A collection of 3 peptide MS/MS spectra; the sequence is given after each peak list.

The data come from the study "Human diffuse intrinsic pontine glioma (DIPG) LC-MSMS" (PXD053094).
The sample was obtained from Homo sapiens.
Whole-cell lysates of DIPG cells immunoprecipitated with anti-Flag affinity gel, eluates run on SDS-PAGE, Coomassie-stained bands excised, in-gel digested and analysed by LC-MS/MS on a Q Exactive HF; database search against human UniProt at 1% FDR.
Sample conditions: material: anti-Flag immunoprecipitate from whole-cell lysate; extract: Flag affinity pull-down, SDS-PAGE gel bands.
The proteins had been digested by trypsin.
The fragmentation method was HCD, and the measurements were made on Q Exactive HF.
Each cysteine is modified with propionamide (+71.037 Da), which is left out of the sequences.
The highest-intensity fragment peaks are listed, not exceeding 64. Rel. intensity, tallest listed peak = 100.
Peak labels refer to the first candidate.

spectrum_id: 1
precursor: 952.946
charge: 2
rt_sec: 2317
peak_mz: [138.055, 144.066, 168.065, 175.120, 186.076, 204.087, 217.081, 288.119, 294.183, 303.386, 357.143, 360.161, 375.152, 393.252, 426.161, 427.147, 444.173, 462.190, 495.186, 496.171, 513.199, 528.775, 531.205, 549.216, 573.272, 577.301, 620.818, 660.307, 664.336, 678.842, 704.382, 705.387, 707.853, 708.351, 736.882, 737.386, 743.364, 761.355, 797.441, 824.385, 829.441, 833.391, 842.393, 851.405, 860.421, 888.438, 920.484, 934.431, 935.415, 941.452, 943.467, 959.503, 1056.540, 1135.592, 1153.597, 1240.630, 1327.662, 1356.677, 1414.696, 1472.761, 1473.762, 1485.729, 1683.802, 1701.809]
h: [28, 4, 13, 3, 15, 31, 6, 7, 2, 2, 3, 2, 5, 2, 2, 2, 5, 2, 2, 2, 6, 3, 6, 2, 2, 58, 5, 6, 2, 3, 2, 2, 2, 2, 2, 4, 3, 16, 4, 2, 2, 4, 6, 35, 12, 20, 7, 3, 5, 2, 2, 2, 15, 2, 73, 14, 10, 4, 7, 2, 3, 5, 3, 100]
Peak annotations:
1701.81	Y0
1153.60	y11
577.30	y11(2+)
851.41	Y0(2+)
204.09	ox HexNAc
138.06	ox HexNAc fragment
761.36	y7
1056.54	y10
186.08	ox HexNAc-H2O
1240.63	y12
168.07	ox HexNAc-2H2O
860.42	y8
1327.66	y13
288.12	b3
1414.70	y14
217.08	b2
842.39	b9
660.31	y6
531.21	b6-H2O
1485.73	y15
375.15	b4
620.82	y12(2+)
444.17	b5-H2O
144.07	ox HexNAc fragment
357.14	b4-H2O
528.78	y10(2+)
743.36	y15(2+)
175.12	y1
549.22	b6
393.25	int PPVV
941.45	b10
708.35	y14(2+) M+1
707.85	y14(2+)
1135.59	y11-H2O
573.27	y5
294.18	int PPV
824.39	b9-H2O
664.34	y13(2+)
Peptide: SEASSSPPVVTSSSHSR + O-linked sugar of composition HexNAc1 (+203.079 Da) (site open)
Match probability: 0.90
Could also be: none close

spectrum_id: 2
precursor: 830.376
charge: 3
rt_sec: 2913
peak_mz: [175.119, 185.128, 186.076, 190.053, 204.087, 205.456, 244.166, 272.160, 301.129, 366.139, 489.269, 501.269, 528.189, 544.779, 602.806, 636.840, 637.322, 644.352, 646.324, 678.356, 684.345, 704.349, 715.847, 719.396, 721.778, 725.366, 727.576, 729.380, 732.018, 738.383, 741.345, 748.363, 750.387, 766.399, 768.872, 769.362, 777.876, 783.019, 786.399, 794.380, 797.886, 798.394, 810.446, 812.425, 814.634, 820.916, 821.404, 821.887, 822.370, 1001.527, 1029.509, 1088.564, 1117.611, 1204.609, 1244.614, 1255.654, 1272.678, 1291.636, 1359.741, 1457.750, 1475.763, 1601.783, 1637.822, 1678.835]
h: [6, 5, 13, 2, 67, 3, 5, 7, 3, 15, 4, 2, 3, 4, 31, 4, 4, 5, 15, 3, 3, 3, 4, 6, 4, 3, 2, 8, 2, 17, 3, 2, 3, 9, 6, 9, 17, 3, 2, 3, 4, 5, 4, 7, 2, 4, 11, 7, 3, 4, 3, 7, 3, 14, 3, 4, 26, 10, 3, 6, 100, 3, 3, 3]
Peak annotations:
1475.76	Y1
204.09	ox HexNAc
1272.68	Y0
738.38	Y1(2+)
366.14	ox HexHexNAc
186.08	ox HexNAc-H2O
766.40	b8-H2O
1088.56	y11
272.16	b3
244.17	y2
185.13	b2
1001.53	y10
636.84	Y0(2+)
489.27	y5
544.78	y11(2+)
1029.51	b11
528.19	ox Hex2HexNAc
1678.84	Y2
501.27	y10(2+)
Peptide: ALSPN(+1216.42)STISSAPK
Match probability: 0.90
Could also be: none close
Species: Homo sapiens

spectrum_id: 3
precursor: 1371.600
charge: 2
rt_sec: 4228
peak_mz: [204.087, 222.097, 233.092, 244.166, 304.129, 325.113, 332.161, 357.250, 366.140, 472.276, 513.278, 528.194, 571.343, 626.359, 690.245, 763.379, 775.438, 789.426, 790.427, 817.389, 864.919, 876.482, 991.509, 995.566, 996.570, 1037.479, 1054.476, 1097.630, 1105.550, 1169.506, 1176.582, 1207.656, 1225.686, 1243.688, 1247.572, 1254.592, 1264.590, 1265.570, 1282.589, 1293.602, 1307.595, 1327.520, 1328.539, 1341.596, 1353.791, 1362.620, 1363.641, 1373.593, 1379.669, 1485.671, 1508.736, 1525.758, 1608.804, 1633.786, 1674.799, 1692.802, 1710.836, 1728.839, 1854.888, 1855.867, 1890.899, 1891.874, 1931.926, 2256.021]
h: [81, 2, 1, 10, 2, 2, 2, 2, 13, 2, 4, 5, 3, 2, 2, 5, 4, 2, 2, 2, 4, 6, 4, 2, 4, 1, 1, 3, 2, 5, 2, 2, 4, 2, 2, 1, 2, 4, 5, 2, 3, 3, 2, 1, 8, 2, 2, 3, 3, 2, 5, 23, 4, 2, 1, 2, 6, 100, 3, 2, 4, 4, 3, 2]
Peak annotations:
1728.84	Y1
204.09	ox HexNAc
1525.76	Y0
366.14	ox HexHexNAc
244.17	y2
876.48	y8
528.19	ox Hex2HexNAc
763.38	Y0(2+)
1169.51	b11
1282.59	b12
775.44	y7
864.92	Y1(2+)
1265.57	b12-NH3
991.51	y9
1931.93	Y2
571.34	y5
1176.58	y11
472.28	y4
1264.59	b12-H2O
357.25	y3
1105.55	y10
332.16	b3-H2O
1362.62	b13-NH3
2256.02	Y4
233.09	b2-H2O
1054.48	b10
1254.59	a12
Peptide: YSVAN(+1216.42)DTGFVDIPK
Match probability: 0.90
Could also be: none close
Species: Homo sapiens